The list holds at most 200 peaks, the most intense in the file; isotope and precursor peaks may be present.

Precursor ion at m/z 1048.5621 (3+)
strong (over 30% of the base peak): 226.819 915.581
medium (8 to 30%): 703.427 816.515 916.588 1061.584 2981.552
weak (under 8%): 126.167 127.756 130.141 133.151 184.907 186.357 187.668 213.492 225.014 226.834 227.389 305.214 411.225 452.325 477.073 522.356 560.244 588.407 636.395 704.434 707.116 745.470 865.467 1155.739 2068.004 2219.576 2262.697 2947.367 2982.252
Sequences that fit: {"(tmtpro)-ALVDIVPQGNYFLM(ox)GGSPVDNNAK(tmtpro)": "90%"}
Modified residues: a TMTpro tag on the N-terminus, oxidation on M14 and a TMTpro tag on K24
Molecular formula: C128[13C]14H225N31[15N]4O42S
Precursor error: +0.8 ppm
Cleavages seen: 8 of 23
Measured neutral mass: 3142.664 Da
Fragment ions:
| m/z | ion |
|---|---|
| 915.581 | b6 |
| 816.515 | b5 |
| 703.427 | b4 |
| 916.588 | b6+i |
| 1061.584 | y7 |
| 130.141 | reporter |
| 865.467 | y5 |
| 522.356 | y2 |
| 704.434 | b4+i |
| 636.395 | y3 |
| 133.151 | reporter |
| 560.244 | internal PQGNY |
| 588.407 | b3 |
| 305.214 | tag ion |

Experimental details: Digestion of the proteins employed trypsin. Run on Orbitrap Fusion Lumos.